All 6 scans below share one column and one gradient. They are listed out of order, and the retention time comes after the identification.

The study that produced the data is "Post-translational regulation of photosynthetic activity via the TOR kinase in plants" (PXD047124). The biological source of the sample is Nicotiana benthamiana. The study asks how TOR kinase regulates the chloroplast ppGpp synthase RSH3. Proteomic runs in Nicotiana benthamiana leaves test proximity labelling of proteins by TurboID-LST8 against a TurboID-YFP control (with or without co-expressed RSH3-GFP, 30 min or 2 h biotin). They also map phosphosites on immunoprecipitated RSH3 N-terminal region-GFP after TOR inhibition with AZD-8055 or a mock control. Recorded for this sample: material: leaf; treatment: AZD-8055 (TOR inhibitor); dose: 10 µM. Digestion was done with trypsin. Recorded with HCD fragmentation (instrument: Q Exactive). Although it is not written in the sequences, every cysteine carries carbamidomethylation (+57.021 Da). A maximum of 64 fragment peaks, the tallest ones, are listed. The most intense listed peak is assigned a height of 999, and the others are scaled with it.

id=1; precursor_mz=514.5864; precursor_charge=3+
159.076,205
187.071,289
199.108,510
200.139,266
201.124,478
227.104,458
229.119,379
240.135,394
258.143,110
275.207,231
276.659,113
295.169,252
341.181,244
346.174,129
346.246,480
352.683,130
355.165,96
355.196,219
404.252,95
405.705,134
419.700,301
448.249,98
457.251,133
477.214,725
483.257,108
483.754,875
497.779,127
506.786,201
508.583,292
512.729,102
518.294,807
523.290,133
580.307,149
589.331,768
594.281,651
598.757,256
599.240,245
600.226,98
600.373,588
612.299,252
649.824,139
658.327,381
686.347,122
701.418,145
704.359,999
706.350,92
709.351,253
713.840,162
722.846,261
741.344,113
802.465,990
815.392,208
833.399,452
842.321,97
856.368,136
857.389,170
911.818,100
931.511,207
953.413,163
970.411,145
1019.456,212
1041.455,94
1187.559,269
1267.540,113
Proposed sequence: PEKPAGEEDAGDAKK, very high, 99%
Peak labels:
- 275.207: y2
- 346.246: y3
- 518.294: y5
- 589.331: y6
- 295.169: y6^2
- 704.359: y7
- 352.683: y7^2
- 833.399: y8
- 1019.456: y10
- 1187.559: y12
- 594.281: y12^2
- 658.327: y13^2
- 722.846: y14^2
- 227.104: b2
- 355.196: b3
- 523.290: b5
- 580.307: b6
- 709.351: b7
- 419.700: b8^2
- 953.413: b9
- 477.214: b9^2
- 512.729: b10^2
- 598.757: b12^2
- 1267.540: b13
- 686.347: y7-18
- 815.392: y8-18
- 649.824: y13-17^2
- 713.840: y14-18^2
- 346.174: b7-18^2
- 199.108: a2
- 508.583: precursor-18^3
- 159.076: internal GE-28
- 187.071: internal GE
- 200.139: internal AK
- 240.135: internal EK-18
- 258.143: internal EK
Retention time: 9.2 min

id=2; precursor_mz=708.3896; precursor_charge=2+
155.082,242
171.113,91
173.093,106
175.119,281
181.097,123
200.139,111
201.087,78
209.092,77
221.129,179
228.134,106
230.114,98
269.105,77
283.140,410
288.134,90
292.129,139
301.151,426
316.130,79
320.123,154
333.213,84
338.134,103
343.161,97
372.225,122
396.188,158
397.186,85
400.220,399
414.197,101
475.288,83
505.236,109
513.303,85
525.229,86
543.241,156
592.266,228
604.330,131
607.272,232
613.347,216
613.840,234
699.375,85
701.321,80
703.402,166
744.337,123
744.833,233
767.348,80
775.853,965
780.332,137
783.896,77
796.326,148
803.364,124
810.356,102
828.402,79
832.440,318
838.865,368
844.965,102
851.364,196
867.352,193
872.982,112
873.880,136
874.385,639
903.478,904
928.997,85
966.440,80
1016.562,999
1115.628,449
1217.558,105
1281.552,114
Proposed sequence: ATQVLAEVEEAKK, very high, 99%
Peak labels:
- 475.288: y4
- 604.330: y5
- 703.402: y6
- 832.440: y7
- 903.478: y8
- 1016.562: y9
- 1115.628: y10
- 173.093: b2
- 301.151: b3
- 400.220: b4
- 513.303: b5
- 613.347: y11-18^2
- 613.840: y11-17^2
- 155.082: b2-18
- 283.140: b3-18
- 372.225: a4
- 200.139: internal AK
- 201.087: internal AE
- 228.134: internal QV
- 230.114: internal TQ
Retention time: 17.3 min

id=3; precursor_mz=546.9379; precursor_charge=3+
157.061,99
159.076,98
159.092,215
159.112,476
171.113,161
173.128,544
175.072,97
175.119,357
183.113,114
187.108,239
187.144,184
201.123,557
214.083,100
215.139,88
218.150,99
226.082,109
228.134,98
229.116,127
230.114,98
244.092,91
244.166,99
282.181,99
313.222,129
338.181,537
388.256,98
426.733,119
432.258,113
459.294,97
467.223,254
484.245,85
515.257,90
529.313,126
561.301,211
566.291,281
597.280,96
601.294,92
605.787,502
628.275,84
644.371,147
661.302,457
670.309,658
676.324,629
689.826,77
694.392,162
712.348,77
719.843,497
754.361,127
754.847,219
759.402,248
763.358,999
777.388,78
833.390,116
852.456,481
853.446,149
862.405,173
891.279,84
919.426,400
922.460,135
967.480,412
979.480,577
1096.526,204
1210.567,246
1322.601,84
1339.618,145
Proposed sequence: ISVQ[Deamidated]NEDGTKVEYR, very high, 99%
Peak labels:
- 175.119: y1
- 338.181: y2
- 467.223: y3
- 566.291: y4
- 694.392: y5
- 852.456: y7
- 426.733: y7^2
- 967.480: y8
- 484.245: y8^2
- 1096.526: y9
- 1210.567: y10
- 605.787: y10^2
- 1339.618: y11
- 670.309: y11^2
- 719.843: y12^2
- 763.358: y13^2
- 201.123: b2
- 597.280: y10-17^2
- 661.302: y11-18^2
- 754.361: y13-18^2
- 754.847: y13-17^2
- 183.113: b2-18
- 282.181: b3-18
- 173.128: a2
- 159.076: internal GT
- 159.112: internal SV-28
- 187.108: internal SV
- 229.116: internal VQ[Deamidated]
- 244.092: internal Q[Deamidated]N
Retention time: 15.8 min

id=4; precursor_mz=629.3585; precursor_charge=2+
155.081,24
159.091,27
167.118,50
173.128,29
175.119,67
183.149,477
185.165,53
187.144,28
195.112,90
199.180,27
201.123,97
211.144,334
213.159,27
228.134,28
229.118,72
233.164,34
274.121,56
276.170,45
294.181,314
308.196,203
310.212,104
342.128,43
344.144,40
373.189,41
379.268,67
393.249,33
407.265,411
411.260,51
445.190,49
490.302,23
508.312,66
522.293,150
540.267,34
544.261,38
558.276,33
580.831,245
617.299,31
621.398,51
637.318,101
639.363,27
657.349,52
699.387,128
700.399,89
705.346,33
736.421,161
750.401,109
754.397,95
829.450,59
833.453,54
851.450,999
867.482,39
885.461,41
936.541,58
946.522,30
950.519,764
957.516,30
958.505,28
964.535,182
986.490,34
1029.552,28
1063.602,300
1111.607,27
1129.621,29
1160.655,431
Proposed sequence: PPIVTLDDLFK, very high, 99%
Peak labels:
- 294.181: y2
- 522.293: y4
- 637.318: y5
- 750.401: y6
- 950.519: y8
- 1063.602: y9
- 1160.655: y10
- 580.831: y10^2
- 195.112: b2
- 308.196: b3
- 407.265: b4
- 508.312: b5
- 621.398: b6
- 736.421: b7
- 851.450: b8
- 964.535: b9
- 1111.607: b10
- 276.170: y2-18
- 490.302: b5-18
- 946.522: b9-18
- 167.118: a2
- 379.268: a4
- 936.541: a9
- 173.128: internal VT-28
- 183.149: internal PI-28
- 185.165: internal IV-28
- 201.123: internal VT
- 211.144: internal PI
- 213.159: internal IV
- 229.118: internal LD
- 310.212: internal PIV
- 344.144: internal LDD
- 411.260: internal PIVT
- 445.190: internal TLDD
Retention time: 43.8 min

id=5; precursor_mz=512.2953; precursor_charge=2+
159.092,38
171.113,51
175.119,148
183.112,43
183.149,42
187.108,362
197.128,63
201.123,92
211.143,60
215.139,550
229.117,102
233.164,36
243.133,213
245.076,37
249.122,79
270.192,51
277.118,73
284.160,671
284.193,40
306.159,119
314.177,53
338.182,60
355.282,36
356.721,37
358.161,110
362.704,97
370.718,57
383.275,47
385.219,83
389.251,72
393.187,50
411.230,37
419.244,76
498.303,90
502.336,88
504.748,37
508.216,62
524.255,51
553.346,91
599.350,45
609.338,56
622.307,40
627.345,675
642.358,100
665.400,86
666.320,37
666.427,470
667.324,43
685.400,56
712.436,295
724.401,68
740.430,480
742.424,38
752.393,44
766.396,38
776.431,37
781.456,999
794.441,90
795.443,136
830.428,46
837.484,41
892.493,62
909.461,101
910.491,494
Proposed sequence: LEDLRIPPA, very high, 99%
Peak labels:
- 187.108: y2
- 284.160: y3
- 553.346: y5
- 666.427: y6
- 781.456: y7
- 910.491: y8
- 243.133: b2
- 358.161: b3
- 627.345: b5
- 314.177: b5^2
- 740.430: b6
- 370.718: b6^2
- 837.484: b7
- 419.244: b7^2
- 892.493: y8-18
- 609.338: b5-18
- 215.139: a2
- 599.350: a5
- 712.436: a6
- 183.149: internal IP-28
- 201.123: internal DL-28
- 211.143: internal IP
- 229.117: internal DL
- 245.076: internal ED
- 270.192: internal LR
- 383.275: internal LRI
- 385.219: internal DLR
- 498.303: internal DLRI
Retention time: 25.2 min

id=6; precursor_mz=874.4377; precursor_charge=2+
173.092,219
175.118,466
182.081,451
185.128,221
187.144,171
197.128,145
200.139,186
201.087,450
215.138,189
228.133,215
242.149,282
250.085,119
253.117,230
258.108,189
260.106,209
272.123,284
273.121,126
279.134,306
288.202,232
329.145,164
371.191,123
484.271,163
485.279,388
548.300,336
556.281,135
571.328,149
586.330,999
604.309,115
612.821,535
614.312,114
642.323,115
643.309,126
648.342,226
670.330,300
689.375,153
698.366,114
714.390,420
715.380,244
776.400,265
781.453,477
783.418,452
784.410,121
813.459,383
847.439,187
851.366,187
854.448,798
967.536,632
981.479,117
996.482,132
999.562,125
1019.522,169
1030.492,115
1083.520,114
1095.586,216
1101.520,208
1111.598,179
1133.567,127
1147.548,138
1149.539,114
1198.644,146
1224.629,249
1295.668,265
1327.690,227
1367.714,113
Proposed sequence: FQSHAVLALQEAAEAY, very high, 99%
Peak labels:
- 182.081: y1
- 253.117: y2
- 670.330: b6
- 783.418: b7
- 854.448: b8
- 967.536: b9
- 484.271: b9^2
- 1095.586: b10
- 548.300: b10^2
- 1224.629: b11
- 612.821: b11^2
- 1295.668: b12
- 648.342: b12^2
- 604.309: b11-17^2
- 272.123: internal EAA
- 329.145: internal QEA
- 371.191: internal LQE
Retention time: 38.0 min